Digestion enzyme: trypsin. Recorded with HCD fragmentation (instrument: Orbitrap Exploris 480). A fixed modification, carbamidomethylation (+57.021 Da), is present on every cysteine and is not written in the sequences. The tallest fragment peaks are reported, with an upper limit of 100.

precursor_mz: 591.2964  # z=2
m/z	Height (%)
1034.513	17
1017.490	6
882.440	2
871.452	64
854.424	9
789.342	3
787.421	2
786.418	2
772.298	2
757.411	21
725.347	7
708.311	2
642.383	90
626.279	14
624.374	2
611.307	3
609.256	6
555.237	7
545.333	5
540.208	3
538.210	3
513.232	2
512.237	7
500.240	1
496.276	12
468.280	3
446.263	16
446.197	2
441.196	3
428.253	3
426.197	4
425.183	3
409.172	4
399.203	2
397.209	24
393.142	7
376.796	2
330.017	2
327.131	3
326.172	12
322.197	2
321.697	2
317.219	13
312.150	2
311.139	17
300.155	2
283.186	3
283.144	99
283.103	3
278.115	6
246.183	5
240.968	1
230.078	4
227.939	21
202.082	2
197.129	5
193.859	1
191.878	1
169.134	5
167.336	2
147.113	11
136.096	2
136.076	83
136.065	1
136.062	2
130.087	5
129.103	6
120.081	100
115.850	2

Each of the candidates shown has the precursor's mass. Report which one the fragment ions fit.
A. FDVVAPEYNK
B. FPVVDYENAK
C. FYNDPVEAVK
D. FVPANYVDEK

Option C. The number of matched b and y ions is 2 for A, 2 for B, 13 for C and 2 for D.

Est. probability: 0.99
Peak annotations: {"120.08": "immonium F", "283.14": "a2", "642.38": "y6", "136.08": "immonium Y", "871.45": "y8", "397.21": "int. PVEA", "757.41": "y7", "1034.51": "y9", "311.14": "b2", "446.26": "y4", "317.22": "y3", "326.17": "int. PVE", "496.28": "int. PVEAV", "147.11": "y1", "854.42": "y8-NH3", "393.14": "int. YND", "1017.49": "y9-NH3", "278.12": "int. YN", "129.10": "y1-H2O", "169.13": "int. PV-CO", "197.13": "int. PV", "545.33": "y5", "130.09": "y1-NH3", "246.18": "y2", "230.08": "int. ND", "426.20": "int. NDPV", "441.20": "int. DPVE", "327.13": "int. NDP", "425.18": "b3", "540.21": "b4", "428.25": "y4-H2O", "624.37": "y6-H2O", "300.16": "int. VEA", "202.08": "int. ND-CO", "321.70": "y6²⁺"}